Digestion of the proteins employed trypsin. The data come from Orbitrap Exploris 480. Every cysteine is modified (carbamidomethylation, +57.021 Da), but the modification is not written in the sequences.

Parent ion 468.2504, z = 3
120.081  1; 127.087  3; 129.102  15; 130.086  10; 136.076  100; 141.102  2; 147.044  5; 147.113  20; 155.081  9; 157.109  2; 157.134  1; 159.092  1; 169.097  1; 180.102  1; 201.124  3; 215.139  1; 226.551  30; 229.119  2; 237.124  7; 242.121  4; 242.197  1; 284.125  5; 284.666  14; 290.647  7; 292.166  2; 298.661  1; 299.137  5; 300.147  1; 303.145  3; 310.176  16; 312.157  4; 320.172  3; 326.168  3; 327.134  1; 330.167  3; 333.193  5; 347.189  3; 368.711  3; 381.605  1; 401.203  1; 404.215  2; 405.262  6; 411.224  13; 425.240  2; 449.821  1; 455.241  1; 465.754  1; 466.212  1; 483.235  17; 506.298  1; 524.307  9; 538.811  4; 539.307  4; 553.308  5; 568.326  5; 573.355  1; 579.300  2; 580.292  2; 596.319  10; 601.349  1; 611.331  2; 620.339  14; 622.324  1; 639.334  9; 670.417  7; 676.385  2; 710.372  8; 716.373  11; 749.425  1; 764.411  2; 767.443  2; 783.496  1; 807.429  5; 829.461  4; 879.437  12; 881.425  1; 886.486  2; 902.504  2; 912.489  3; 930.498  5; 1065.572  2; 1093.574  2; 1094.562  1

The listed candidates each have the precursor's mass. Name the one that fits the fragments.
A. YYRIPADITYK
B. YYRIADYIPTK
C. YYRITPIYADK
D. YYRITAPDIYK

YYRIPADITYK (A).

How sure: 99%
Labelled peaks:
y1-18: 129.102
y1-17: 130.086
Imm-Y: 136.076
int(PA-28): 141.102
y1: 147.113
int(PA): 169.097
int(DI-28): 201.124
int(IT): 215.139
int(DI): 229.119
b3^2+: 242.121
int(PAD): 284.125
y2-18: 292.166
b4^2+: 298.661
a2: 299.137
y2: 310.176
int(DIT-18): 312.157
y5^2+: 320.172
b2: 327.134
int(DIT): 330.167
b5^2+: 347.189
int(ADIT): 401.203
y7^2+: 404.215
y3: 411.224
a3: 455.241
b3-17: 466.212
b3: 483.235
y4-18: 506.298
y4: 524.307
y9^2+: 538.811
a4: 568.326
b4: 596.319
y10-18^2+: 611.331
y10^2+: 620.339
y5: 639.334
y6: 710.372
b6: 764.411
y7: 807.429
b7: 879.437
y8-18: 902.504
a9: 1065.572
b9: 1093.574